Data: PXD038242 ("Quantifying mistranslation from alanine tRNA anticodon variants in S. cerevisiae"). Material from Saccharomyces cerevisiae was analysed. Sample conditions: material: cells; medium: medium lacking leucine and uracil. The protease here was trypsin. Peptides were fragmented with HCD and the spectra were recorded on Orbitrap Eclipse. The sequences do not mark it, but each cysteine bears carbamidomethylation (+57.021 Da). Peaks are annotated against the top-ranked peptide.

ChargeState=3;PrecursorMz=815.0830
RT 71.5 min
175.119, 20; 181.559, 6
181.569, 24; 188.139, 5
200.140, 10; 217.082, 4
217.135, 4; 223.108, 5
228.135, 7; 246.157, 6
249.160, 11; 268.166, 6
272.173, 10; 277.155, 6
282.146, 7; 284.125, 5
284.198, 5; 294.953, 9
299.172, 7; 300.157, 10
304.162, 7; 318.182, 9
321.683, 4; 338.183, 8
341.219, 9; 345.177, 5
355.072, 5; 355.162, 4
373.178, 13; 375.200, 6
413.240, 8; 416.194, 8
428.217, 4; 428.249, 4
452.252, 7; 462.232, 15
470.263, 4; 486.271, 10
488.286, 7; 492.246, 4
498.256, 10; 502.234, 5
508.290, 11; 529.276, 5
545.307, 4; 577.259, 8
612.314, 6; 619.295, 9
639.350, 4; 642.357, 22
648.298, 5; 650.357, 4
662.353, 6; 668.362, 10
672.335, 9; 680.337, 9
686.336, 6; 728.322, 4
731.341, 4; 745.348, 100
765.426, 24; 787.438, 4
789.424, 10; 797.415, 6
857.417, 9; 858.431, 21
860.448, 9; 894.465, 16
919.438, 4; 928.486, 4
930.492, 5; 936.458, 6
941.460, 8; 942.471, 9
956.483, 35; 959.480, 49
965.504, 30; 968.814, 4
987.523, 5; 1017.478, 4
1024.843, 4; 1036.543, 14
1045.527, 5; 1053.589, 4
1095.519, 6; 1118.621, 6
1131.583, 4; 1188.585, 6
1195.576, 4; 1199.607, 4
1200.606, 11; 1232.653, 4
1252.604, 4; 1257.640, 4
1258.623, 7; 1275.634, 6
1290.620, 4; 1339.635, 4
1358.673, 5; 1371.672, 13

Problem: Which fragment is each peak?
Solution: y1 at 175.119, y2 at 246.157, y3 at 375.200, y4 at 462.232, y5 at 577.259, y6 at 648.298, y7 at 745.348, y7^2+ at 373.178, y8 at 858.431, y9 at 959.480, b2 at 277.155, b8 at 857.417, b9 at 956.483, b11 at 1200.606, b12 at 1257.640, b13 at 1371.672, b13^2+ at 686.336, y4-NH3^2+ at 223.108, y7-NH3 at 728.322, a2 at 249.160, a9 at 928.486, IGG internal at 228.135, PAD internal at 284.125, PFGN internal at 416.194, PFGNI internal at 529.276

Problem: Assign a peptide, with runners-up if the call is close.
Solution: LYSIGGHEVPFGNITLPADSEAR 0.99

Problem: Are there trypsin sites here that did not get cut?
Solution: Missed sites: 0.

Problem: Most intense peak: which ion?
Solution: At m/z 745.348 the ion is y7, which denotes the last 7 residues (PADSEAR), charge 1+.

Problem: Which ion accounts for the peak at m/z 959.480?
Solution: At m/z 959.480 the ion is y9, which denotes the last 9 residues (TLPADSEAR), charge 1+.

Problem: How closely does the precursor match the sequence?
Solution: With a calculated m/z of 815.0799, the error comes to +3.8 ppm.